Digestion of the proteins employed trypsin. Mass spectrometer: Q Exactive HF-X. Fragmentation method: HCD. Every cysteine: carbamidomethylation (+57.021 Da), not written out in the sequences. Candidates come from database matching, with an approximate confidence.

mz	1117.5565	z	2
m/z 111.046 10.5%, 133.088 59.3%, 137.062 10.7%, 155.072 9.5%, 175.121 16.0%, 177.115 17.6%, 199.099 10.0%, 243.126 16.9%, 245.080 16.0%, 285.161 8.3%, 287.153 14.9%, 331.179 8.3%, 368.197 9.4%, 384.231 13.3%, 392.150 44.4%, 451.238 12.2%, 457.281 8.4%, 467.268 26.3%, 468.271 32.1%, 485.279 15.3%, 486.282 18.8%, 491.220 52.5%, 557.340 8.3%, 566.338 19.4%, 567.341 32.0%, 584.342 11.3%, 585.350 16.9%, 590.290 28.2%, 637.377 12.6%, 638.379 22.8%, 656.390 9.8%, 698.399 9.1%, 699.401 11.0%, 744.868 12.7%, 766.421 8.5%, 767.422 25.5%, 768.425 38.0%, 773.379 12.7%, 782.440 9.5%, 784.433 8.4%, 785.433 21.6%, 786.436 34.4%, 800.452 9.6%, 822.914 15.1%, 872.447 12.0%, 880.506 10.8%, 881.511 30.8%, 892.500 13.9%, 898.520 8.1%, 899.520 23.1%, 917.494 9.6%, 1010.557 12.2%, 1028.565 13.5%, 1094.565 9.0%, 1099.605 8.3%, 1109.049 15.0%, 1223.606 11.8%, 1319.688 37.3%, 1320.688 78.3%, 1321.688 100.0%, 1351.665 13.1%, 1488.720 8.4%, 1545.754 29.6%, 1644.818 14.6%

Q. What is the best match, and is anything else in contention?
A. DEFVVVGHQESDNLTLFER - 0.99

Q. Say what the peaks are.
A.
y1	175.12
b2	245.08
b3	392.15
y3	451.24
b4	491.22
b5	590.29
y12 2+	744.87
y13 2+	773.38
y14 2+	822.91
y15 2+	872.45
y7	892.50
y9	1094.57
precursor-NH3 2+	1109.05
y10	1223.61
y11	1351.67
y12	1488.72
y13	1545.75
y14	1644.82

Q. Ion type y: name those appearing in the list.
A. y1, y3, y7, y9, y10, y11, y12, y13, y14 and y15.